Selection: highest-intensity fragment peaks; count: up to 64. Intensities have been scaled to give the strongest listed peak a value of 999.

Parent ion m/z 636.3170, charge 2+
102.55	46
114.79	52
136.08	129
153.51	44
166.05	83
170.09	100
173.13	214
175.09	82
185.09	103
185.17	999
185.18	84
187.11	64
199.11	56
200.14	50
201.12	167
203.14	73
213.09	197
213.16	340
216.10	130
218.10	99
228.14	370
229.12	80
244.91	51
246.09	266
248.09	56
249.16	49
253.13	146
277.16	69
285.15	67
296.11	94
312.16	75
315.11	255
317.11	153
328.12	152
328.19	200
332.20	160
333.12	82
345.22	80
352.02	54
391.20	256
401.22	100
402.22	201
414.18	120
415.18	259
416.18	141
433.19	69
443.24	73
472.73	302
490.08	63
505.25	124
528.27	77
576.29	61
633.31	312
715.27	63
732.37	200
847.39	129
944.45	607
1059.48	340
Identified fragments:
ion	m/z
internal DP-CO	185.09
a2	185.17
internal PT	199.11
internal ID-CO	201.12
internal DP	213.09
b2	213.16
internal VGA	228.14
internal ID	229.12
internal PDV	312.16
internal DPD	328.12
b3	328.19
y3	345.22
y9++	472.73
y4	505.25
y5	576.29
y6	633.31
y7	732.37
y8	847.39
y9	944.45
y10	1059.48
Matches:
1) VIDPDVGAC[Carbamidomethyl]PTK, 0.99
Modifications: carbamidomethylation on C9
Formula: C54H90N14O19S
Calculated mass: 1270.6227 Da
Error: -2.6 ppm
Matched intensity: 54%
Bond coverage: 8 of 11
Stretches of unproven order: V1-I2, P10-K12

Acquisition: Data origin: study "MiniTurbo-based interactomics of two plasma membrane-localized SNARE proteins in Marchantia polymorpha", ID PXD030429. The sample originates from Marchantia polymorpha. Digest: trypsin. Instrument and fragmentation method: Q Exactive, HCD.